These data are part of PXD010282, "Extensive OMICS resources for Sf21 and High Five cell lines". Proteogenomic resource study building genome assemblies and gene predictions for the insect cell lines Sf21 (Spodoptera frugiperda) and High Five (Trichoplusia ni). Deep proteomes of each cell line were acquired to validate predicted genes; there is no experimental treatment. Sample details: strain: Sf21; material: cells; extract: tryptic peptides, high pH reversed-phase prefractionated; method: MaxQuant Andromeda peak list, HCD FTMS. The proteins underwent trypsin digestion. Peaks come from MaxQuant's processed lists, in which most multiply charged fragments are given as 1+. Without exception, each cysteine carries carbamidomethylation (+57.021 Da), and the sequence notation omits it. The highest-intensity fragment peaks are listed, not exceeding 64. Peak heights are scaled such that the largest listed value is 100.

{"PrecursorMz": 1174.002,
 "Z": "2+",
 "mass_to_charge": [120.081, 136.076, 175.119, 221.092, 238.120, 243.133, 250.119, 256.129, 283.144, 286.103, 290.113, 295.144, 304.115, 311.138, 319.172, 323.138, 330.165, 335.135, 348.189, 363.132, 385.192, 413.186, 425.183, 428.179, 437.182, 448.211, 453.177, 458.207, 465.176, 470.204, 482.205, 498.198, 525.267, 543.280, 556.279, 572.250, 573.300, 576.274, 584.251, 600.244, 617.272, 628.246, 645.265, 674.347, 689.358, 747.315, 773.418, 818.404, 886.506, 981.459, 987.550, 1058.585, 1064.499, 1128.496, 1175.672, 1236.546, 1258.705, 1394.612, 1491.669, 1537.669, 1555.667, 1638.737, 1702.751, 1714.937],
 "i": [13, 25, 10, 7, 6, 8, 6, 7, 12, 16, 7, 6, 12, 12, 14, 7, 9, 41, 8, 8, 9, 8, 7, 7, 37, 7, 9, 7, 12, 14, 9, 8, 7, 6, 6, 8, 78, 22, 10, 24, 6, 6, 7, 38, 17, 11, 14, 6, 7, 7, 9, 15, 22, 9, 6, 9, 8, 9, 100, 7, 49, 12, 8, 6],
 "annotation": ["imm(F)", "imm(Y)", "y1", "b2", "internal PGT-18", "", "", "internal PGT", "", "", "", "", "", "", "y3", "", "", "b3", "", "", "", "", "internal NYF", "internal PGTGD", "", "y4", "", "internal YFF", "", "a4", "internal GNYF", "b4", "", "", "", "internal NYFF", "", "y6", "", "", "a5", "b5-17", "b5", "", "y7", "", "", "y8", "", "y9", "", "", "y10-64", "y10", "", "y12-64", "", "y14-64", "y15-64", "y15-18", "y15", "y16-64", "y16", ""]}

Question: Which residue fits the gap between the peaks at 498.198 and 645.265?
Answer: The step is 147.067; phenylalanine (F) has residue mass 147.068 and matches it.

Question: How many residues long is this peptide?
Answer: It contains 21 residues.

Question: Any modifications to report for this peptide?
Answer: Modified: yes (oxidation on M12).

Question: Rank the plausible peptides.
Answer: YGNYFFPGTGDM(+15.99)YEIGAESGR
How sure: 99%

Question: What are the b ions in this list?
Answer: b2, b3, b4 and b5.

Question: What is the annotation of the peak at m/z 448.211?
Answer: Assignment for m/z 448.211: y4, i.e. the last 4 residues (ESGR), charge 1+.

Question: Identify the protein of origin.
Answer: Histone deacetylase (LOC118274773, A0A2H1X2Q6, Spodoptera frugiperda), residues 196 to 216 (not unique: other genes encoding it, 2).

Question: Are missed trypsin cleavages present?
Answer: No missed sites.